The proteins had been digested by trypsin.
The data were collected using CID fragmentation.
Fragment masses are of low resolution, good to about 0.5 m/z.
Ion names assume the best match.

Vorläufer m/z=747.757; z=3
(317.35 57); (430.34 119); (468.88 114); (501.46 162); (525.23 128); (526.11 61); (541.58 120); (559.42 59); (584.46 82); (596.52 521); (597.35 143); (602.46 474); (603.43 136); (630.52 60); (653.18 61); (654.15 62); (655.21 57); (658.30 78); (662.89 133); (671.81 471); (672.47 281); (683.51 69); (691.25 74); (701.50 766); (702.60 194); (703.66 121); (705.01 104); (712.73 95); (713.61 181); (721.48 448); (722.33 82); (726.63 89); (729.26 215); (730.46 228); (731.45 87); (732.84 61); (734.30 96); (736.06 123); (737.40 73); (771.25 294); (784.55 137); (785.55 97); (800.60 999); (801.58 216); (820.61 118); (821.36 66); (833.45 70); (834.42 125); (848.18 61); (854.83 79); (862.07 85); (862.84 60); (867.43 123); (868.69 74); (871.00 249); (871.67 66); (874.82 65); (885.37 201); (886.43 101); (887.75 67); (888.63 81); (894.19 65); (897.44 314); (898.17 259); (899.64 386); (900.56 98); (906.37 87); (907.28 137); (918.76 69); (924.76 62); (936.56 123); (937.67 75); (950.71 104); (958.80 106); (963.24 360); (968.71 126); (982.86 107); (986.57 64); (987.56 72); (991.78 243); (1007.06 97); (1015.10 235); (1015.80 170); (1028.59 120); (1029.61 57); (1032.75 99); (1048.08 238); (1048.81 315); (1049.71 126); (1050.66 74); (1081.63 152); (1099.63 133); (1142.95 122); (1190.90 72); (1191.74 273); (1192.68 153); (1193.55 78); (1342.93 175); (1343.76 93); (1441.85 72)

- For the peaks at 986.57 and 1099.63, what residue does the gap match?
  The step is 113.06; leucine or isoleucine (L/I) has residue mass 113.08 and matches it.

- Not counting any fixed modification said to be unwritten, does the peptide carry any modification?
  Negative.

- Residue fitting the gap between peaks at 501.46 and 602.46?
  Spacing 101.00 -> threonine (T), residue mass 101.05.

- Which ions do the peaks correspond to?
  800.60 y8
701.50 y7
602.46 y6
671.81 b12++
721.48 b13++
899.64 y9
963.24 b18++
897.44 b17-H2O++
771.25 b14++
871.00 b16++
991.78 b19++
1048.08 b20++
1015.10 y19++
801.58 y8 isotope
702.60 y7 isotope
501.46 y5
1081.63 b10-H2O
784.55 b7
603.43 y6 isotope
662.89 b12-H2O++
1099.63 b10
1028.59 y10
541.58 b10-H2O++
430.34 y4
820.61 b15++ or y16-H2O++
958.80 y18++
900.56 y9 isotope
862.07 b16-H2O++
584.46 b5 or y6-H2O
1441.85 b13
683.51 y7-H2O
894.19 y17++
986.57 b9
1029.61 y10 isotope
317.35 y3

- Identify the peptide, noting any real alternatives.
  IVLEEEATTLNEVVVTALGIK - 99%

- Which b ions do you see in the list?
  b7, b9, b10, b12, b13, b14, b16, b18, b19 and b20.

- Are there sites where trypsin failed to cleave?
  None were missed.

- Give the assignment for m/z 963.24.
  The ion b18++ gives the peak at m/z 963.24; it corresponds to the first 18 residues (IVLEEEATTLNEVVVTAL), charge 2+.